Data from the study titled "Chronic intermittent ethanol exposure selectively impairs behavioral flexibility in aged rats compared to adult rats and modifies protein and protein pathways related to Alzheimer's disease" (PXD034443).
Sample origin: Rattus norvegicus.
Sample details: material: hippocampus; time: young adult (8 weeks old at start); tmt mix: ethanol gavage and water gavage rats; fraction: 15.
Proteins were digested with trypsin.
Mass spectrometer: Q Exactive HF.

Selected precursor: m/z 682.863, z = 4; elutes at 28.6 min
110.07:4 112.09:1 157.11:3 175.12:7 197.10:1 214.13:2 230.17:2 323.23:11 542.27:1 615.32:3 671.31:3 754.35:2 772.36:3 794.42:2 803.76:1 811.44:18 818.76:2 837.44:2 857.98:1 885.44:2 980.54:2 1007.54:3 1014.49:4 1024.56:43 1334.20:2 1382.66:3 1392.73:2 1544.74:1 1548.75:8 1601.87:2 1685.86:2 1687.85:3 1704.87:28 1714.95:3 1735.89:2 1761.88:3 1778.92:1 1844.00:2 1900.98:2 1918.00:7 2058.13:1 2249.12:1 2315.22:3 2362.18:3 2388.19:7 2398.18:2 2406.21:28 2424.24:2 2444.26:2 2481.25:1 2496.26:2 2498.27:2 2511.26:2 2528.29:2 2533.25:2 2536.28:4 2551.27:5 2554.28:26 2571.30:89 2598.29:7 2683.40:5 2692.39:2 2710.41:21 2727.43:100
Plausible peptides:
1. [TMTpro]-RQEGAETLELSADGRPVTTHTR [low, 60%]
Peak identities: 110.07 [imm H], 112.09 [imm R-NH3], 157.11 [y1-H2O], 175.12 [y1], 615.32 [y5], 794.42 [y7-NH3], 811.44 [y7], 1007.54 [y9-NH3], 1024.56 [y9], 1392.73 [y13-H2O], 1687.85 [b13-NH3], 1704.87 [b13], 1735.89 [y16-H2O], 1761.88 [b14], 1900.98 [b15-NH3], 1918.00 [b15]